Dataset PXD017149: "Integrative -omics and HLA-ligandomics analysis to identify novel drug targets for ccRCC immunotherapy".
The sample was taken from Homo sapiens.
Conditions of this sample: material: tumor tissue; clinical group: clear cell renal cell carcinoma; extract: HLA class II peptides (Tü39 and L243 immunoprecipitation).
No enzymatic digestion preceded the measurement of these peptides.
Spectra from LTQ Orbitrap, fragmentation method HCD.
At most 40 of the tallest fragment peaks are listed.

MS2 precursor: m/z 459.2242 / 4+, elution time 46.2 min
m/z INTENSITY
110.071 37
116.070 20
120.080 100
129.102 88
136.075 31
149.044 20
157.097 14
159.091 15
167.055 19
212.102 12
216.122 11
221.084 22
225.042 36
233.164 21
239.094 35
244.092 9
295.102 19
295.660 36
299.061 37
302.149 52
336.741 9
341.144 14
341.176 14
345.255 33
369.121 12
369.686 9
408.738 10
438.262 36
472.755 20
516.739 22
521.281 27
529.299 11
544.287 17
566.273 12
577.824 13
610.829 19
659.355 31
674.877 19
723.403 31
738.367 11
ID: SPNEFKVYMGHGGKPW
ID confidence: 0.90
PTMs: none
Formula: C85H120N22O22S
Error: +0.5 ppm
Share of listed intensity explained: 35%
Backbone bonds with an ion: 6 of 15
Source protein: Cytosolic non-specific dipeptidase (CNDP2, Q96KP4)
Residues: 370-385
Neutral mass: 1832.868 Da
Order taken from the database: S1-K6, Y8-M9, G12-K14, P15-W16
Fragment annotation: 120.080 -> immonium F | 302.149 -> y2 | 110.071 -> immonium H | 136.075 -> immonium Y | 516.739 -> y9^2 | 544.287 -> y5 | 159.091 -> immonium W | 157.097 -> a2 | 341.176 -> y6^2 | 341.144 -> int. PNE | 566.273 -> y10^2 | 738.367 -> y7 | 369.686 -> y7^2